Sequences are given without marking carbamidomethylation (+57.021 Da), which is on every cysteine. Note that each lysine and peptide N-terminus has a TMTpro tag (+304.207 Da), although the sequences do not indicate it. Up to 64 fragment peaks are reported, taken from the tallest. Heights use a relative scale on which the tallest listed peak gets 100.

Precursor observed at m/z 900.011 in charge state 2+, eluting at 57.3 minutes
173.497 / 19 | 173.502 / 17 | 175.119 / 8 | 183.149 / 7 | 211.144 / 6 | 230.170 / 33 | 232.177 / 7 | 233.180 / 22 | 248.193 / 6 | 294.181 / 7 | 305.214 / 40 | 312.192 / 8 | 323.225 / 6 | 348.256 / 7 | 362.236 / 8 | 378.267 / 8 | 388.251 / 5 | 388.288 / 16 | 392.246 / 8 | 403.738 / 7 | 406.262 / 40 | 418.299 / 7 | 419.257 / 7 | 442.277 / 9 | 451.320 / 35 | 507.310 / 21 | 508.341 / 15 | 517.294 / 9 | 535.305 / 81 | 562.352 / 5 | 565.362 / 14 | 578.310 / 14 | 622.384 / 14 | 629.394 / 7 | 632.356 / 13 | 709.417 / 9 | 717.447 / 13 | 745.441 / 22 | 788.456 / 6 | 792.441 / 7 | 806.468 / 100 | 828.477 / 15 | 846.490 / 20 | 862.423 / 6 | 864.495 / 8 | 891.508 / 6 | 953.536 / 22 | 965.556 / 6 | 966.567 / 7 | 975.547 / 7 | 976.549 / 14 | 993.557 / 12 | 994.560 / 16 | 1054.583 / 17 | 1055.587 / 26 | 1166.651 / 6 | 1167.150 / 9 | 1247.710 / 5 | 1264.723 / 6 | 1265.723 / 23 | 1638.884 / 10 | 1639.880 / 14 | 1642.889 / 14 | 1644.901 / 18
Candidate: TEPITFPSGGGK (secure)
Formula: C69[13C]14H133N15[15N]4O24 | Calculated mass: 1798.0122 Da | Share of listed intensity explained: 60% | Bonds covered: 11 of 11 | Protein: Striatin-3 (Strn3, A0A8I5ZUH2) | Location: 364-375 | Species: Rattus norvegicus | Measured neutral mass: 1798.007 Da
Fragment assignments: 451.32 y1, 508.34 y2, 565.36 y3, 622.38 y4, 709.42 y5, 806.47 y6, 403.74 y6++, 953.54 y7, 1054.58 y8, 1264.72 y10, 406.26 b1, 535.31 b2, 632.36 b3, 745.44 b4, 846.49 b5, 993.56 b6, 788.46 y6-H2O, 517.29 b2-H2O, 828.48 b5-H2O, 975.55 b6-H2O, 378.27 a1, 507.31 a2, 717.45 a4, 965.56 a6, 891.51 parent-NH3++, 183.15 PI-CO internal, 211.14 PI internal, 294.18 PIT-H2O internal, 312.19 PIT internal, 305.21 whole tag, 966.57 a6 M+1

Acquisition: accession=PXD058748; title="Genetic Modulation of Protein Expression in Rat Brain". The specimen is from Rattus norvegicus. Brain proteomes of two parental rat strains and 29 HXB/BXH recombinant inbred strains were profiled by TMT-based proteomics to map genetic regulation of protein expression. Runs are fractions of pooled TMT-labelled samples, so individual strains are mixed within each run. Experimental condition: material: whole brain. Protein digestion was performed with trypsin. MS2 spectra: HCD, acquired on Orbitrap Fusion.